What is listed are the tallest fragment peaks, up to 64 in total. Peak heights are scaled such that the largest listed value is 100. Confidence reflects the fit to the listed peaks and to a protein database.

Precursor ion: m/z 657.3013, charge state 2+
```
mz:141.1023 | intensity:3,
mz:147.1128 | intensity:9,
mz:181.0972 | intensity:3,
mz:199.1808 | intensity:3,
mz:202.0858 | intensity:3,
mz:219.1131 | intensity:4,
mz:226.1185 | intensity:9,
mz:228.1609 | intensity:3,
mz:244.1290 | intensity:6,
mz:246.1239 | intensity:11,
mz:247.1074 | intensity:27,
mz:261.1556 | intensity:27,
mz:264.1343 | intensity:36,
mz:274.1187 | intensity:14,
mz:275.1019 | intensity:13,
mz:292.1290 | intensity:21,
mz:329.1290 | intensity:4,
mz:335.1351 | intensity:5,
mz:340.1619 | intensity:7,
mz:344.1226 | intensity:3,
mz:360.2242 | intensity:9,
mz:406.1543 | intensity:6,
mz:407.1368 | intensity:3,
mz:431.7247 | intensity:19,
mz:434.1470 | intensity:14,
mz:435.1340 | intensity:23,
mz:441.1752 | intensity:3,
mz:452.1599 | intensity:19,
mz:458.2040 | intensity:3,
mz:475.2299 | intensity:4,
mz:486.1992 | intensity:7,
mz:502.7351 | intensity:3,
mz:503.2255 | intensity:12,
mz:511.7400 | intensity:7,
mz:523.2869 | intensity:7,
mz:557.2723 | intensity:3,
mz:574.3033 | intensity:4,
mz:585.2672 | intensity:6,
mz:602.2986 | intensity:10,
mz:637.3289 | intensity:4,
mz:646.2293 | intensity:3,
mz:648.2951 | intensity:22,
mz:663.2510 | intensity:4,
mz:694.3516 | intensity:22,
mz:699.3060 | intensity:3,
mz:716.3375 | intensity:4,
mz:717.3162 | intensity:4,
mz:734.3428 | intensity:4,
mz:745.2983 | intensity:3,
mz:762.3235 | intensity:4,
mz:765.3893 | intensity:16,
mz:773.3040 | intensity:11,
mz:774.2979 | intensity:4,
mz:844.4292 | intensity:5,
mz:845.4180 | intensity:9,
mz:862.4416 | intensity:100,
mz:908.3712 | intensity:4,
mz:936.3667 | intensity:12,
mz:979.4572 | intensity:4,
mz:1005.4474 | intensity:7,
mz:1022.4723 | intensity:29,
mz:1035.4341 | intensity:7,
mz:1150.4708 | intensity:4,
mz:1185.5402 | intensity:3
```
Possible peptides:
- QYC[Carbamidomethyl]PAGNYVNK (high)
PTMs: carbamidomethylation on C3
Monoisotopic mass: 1312.5870 Da
Matched intensity: 76%
Neutral mass: 1312.588 Da
Ions assigned:
```
mz:141.1023 | intensity:3 | id:?,
mz:147.1128 | intensity:9 | id:y1,
mz:181.0972 | intensity:3 | id:?,
mz:199.1808 | intensity:3 | id:?,
mz:202.0858 | intensity:3 | id:?,
mz:219.1131 | intensity:4 | id:?,
mz:226.1185 | intensity:9 | id:int PAG,
mz:228.1609 | intensity:3 | id:?,
mz:244.1290 | intensity:6 | id:y2-NH3,
mz:246.1239 | intensity:11 | id:?,
mz:247.1074 | intensity:27 | id:?,
mz:261.1556 | intensity:27 | id:y2,
mz:264.1343 | intensity:36 | id:a2,
mz:274.1187 | intensity:14 | id:b2-H2O,
mz:275.1019 | intensity:13 | id:b2-NH3,
mz:292.1290 | intensity:21 | id:b2,
mz:329.1290 | intensity:4 | id:int C[Carbamidomethyl]PA,
mz:335.1351 | intensity:5 | id:int GNY,
mz:340.1619 | intensity:7 | id:int PAGN,
mz:344.1226 | intensity:3 | id:?,
mz:360.2242 | intensity:9 | id:y3,
mz:406.1543 | intensity:6 | id:?,
mz:407.1368 | intensity:3 | id:?,
mz:431.7247 | intensity:19 | id:y8^2,
mz:434.1470 | intensity:14 | id:b3-H2O,
mz:435.1340 | intensity:23 | id:b3-NH3,
mz:441.1752 | intensity:3 | id:?,
mz:452.1599 | intensity:19 | id:b3,
mz:458.2040 | intensity:3 | id:?,
mz:475.2299 | intensity:4 | id:?,
mz:486.1992 | intensity:7 | id:?,
mz:502.7351 | intensity:3 | id:?,
mz:503.2255 | intensity:12 | id:y9-NH3^2,
mz:511.7400 | intensity:7 | id:y9^2,
mz:523.2869 | intensity:7 | id:y4,
mz:557.2723 | intensity:3 | id:?,
mz:574.3033 | intensity:4 | id:?,
mz:585.2672 | intensity:6 | id:?,
mz:602.2986 | intensity:10 | id:?,
mz:637.3289 | intensity:4 | id:y5,
mz:646.2293 | intensity:3 | id:?,
mz:648.2951 | intensity:22 | id:precursor-H2O^2,
mz:663.2510 | intensity:4 | id:?,
mz:694.3516 | intensity:22 | id:y6,
mz:699.3060 | intensity:3 | id:?,
mz:716.3375 | intensity:4 | id:?,
mz:717.3162 | intensity:4 | id:?,
mz:734.3428 | intensity:4 | id:?,
mz:745.2983 | intensity:3 | id:?,
mz:762.3235 | intensity:4 | id:?,
mz:765.3893 | intensity:16 | id:y7,
mz:773.3040 | intensity:11 | id:b7-H2O,
mz:774.2979 | intensity:4 | id:?,
mz:844.4292 | intensity:5 | id:?,
mz:845.4180 | intensity:9 | id:y8-NH3,
mz:862.4416 | intensity:100 | id:y8,
mz:908.3712 | intensity:4 | id:?,
mz:936.3667 | intensity:12 | id:b8-H2O,
mz:979.4572 | intensity:4 | id:?,
mz:1005.4474 | intensity:7 | id:y9-NH3,
mz:1022.4723 | intensity:29 | id:y9,
mz:1035.4341 | intensity:7 | id:b9-H2O,
mz:1150.4708 | intensity:4 | id:b10-NH3,
mz:1185.5402 | intensity:3 | id:y10
```

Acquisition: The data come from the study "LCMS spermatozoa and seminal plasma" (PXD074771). The specimen is from Equus caballus. Recorded for this sample: material: seminal plasma. Digest: trypsin. For these measurements the instrument was Q Exactive HF and fragmentation was done by HCD.